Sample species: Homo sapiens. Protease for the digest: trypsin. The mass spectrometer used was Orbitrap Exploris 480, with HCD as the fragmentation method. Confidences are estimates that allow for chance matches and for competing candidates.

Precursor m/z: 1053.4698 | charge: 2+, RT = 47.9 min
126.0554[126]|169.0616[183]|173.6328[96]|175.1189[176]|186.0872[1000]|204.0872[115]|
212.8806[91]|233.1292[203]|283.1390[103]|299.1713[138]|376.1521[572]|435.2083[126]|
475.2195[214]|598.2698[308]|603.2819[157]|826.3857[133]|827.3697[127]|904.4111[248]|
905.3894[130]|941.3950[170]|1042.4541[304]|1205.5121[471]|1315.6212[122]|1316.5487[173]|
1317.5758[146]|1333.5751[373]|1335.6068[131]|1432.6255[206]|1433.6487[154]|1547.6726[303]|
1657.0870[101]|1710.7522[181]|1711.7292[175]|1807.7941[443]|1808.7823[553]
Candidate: ANIPYDVQYTDIDYMER (90%)
Mods: none | Formula: C93H136N22O32S | Share of listed intensity explained: 78% | Bond coverage: 13 of 16 | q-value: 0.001 | Source protein: Sucrase-isomaltase, intestinal (SI, P14410) | Species: Homo sapiens | Measured neutral mass: 2104.925 Da | Specificity: one end was not made by the enzyme | Residues whose order the peaks leave open: A1-N2, I12-D13, M15-E16
Marked peaks:
* 186.0872 = b2+
* 376.1521 = internal PYD
* 1808.7823 = y14+ M+1
* 1205.5121 = y9+
* 1807.7941 = y14+
* 1333.5751 = y10+
* 598.2698 = y4+
* 1042.4541 = y8+
* 1547.6726 = y12+
* 904.4111 = y14++
* 475.2195 = internal PYDV
* 1432.6255 = y11+
* 169.0616 = b2-NH3+
* 1710.7522 = y13+
* 175.1189 = y1+
* 1316.5487 = y10-NH3+
* 941.3950 = y7+
* 603.2819 = internal PYDVQ
* 299.1713 = b3+
* 826.3857 = y6+
* 435.2083 = y3+